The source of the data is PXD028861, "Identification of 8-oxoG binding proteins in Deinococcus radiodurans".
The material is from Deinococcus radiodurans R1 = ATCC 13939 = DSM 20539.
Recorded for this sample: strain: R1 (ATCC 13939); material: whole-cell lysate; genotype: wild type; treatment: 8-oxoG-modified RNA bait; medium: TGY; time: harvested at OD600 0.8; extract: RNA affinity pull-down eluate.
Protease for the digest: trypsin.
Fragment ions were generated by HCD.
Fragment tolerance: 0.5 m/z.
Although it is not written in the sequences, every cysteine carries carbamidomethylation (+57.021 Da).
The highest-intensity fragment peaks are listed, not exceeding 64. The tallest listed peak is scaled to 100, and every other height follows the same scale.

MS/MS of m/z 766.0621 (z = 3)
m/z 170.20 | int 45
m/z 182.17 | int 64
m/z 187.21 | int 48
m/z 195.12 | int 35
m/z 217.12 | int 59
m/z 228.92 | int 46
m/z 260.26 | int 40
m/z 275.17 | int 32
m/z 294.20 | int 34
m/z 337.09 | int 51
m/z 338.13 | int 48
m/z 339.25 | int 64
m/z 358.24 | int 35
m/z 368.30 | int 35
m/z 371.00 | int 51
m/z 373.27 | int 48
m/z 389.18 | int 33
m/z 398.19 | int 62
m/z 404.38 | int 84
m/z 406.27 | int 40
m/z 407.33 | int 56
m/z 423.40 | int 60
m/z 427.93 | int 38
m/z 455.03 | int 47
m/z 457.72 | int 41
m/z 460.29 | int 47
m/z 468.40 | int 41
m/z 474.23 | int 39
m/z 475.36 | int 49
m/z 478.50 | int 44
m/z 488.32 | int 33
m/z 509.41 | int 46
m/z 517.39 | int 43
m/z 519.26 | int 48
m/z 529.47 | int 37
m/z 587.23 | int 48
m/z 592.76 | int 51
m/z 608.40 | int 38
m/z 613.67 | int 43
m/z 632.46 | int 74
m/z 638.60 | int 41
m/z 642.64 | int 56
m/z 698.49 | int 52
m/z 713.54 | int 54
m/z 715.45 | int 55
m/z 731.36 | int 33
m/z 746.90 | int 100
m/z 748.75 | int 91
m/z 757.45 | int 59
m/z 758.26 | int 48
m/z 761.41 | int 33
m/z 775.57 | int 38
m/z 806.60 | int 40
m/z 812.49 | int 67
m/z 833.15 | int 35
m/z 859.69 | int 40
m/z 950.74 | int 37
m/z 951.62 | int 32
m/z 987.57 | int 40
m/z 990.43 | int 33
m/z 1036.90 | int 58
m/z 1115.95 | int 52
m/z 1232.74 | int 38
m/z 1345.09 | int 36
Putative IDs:
1) VEGMAPVQPGDQVELLIDQTR isolated at M+1, probability 0.90
Mods: none
Elemental formula: C98H163N27O34S
Theoretical neutral mass: 2294.1576 Da
Intensity explained: 13%
Bonds covered: 7 of 20
From protein: Sugar ABC transportor, ATP-binding protein (DR_2153, Q9RSH1)
Organism: Deinococcus radiodurans
Precursor neutral mass: 2295.164 Da (M+1 peak)
Order taken from the database: V1-A5, P6-V7, P9-V13, E14-L16, Q19-R21
Peak assignments:
m/z 170.20 | int 45 | ann n/a
m/z 182.17 | int 64 | ann n/a
m/z 187.21 | int 48 | ann n/a
m/z 195.12 | int 35 | ann n/a
m/z 217.12 | int 59 | ann n/a
m/z 228.92 | int 46 | ann n/a
m/z 260.26 | int 40 | ann n/a
m/z 275.17 | int 32 | ann n/a
m/z 294.20 | int 34 | ann n/a
m/z 337.09 | int 51 | ann n/a
m/z 338.13 | int 48 | ann n/a
m/z 339.25 | int 64 | ann n/a
m/z 358.24 | int 35 | ann n/a
m/z 368.30 | int 35 | ann n/a
m/z 371.00 | int 51 | ann n/a
m/z 373.27 | int 48 | ann n/a
m/z 389.18 | int 33 | ann n/a
m/z 398.19 | int 62 | ann n/a
m/z 404.38 | int 84 | ann y3
m/z 406.27 | int 40 | ann n/a
m/z 407.33 | int 56 | ann n/a
m/z 423.40 | int 60 | ann n/a
m/z 427.93 | int 38 | ann n/a
m/z 455.03 | int 47 | ann n/a
m/z 457.72 | int 41 | ann n/a
m/z 460.29 | int 47 | ann n/a
m/z 468.40 | int 41 | ann n/a
m/z 474.23 | int 39 | ann n/a
m/z 475.36 | int 49 | ann n/a
m/z 478.50 | int 44 | ann n/a
m/z 488.32 | int 33 | ann b5
m/z 509.41 | int 46 | ann n/a
m/z 517.39 | int 43 | ann n/a
m/z 519.26 | int 48 | ann y4
m/z 529.47 | int 37 | ann n/a
m/z 587.23 | int 48 | ann n/a
m/z 592.76 | int 51 | ann n/a
m/z 608.40 | int 38 | ann n/a
m/z 613.67 | int 43 | ann n/a
m/z 632.46 | int 74 | ann y5
m/z 638.60 | int 41 | ann n/a
m/z 642.64 | int 56 | ann n/a
m/z 698.49 | int 52 | ann n/a
m/z 713.54 | int 54 | ann n/a
m/z 715.45 | int 55 | ann n/a
m/z 731.36 | int 33 | ann n/a
m/z 746.90 | int 100 | ann n/a
m/z 748.75 | int 91 | ann n/a
m/z 757.45 | int 59 | ann n/a
m/z 758.26 | int 48 | ann n/a
m/z 761.41 | int 33 | ann n/a
m/z 775.57 | int 38 | ann n/a
m/z 806.60 | int 40 | ann y14 2+
m/z 812.49 | int 67 | ann b8
m/z 833.15 | int 35 | ann n/a
m/z 859.69 | int 40 | ann n/a
m/z 950.74 | int 37 | ann n/a
m/z 951.62 | int 32 | ann n/a
m/z 987.57 | int 40 | ann y8
m/z 990.43 | int 33 | ann n/a
m/z 1036.90 | int 58 | ann n/a
m/z 1115.95 | int 52 | ann n/a
m/z 1232.74 | int 38 | ann n/a
m/z 1345.09 | int 36 | ann n/a